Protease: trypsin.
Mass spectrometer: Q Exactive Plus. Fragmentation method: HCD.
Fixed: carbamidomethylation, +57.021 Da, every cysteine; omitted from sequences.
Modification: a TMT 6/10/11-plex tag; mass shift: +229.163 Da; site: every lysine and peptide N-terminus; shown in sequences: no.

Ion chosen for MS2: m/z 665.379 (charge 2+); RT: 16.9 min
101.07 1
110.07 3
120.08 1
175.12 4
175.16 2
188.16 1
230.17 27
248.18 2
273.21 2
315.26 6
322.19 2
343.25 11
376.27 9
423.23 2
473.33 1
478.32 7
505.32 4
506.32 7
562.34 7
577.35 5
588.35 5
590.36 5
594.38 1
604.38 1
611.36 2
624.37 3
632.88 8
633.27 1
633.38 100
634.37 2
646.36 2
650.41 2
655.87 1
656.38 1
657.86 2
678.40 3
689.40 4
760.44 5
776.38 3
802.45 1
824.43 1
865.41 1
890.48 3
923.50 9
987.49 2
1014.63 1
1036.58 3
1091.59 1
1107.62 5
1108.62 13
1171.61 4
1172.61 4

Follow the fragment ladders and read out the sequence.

Converting the precursor at m/z 665.379 (2+) to neutral mass gives 1328.743 Da.

y ions: C-terminus first, starting mass water plus a proton (19.018):
y1 376.27: +357.25 = K(+229.16)
y2 505.32: +129.05 = E
y? 824.43: +319.11 = a stretch that the mass alone does not identify
y? 987.49: +163.06 = Y
Difference between MH+ and the last y ion: 342.26 = L/I with the terminal +229.16

b ladder (N-terminus first), start = proton (1.007):
b1 343.25: +342.24 = L/I with the terminal +229.16
b2 506.32: +163.07 = Y
b3 577.35: +71.03 = A
b4 678.40: +101.05 = T
Step from the last b ion to MH+ less water: 633.34 = a stretch that the mass alone does not identify

b 678.40 plus y 505.32 differs from the neutral mass plus two protons by 147.04 = M(+15.99)

Assigned peptide LYATM(ox)EK, theoretical mass 1328.742 Da. The ladders do not distinguish L from I.

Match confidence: 0.99
Peak annotations: 633.38 is p-64(2+) | 230.17 is intact tag | 343.25 is b1 | 923.50 is y6-64 | 376.27 is y1 | 478.32 is a2 | 506.32 is b2 | 315.26 is a1 | 760.44 is y5-64 | 588.35 is y3-64 | 577.35 is b3 | 505.32 is y2 | 689.40 is y4-64 | 678.40 is b4 | 890.48 is b6-64 | 650.41 is a4 | 987.49 is y6 | 656.38 is p-18(2+) | 824.43 is y5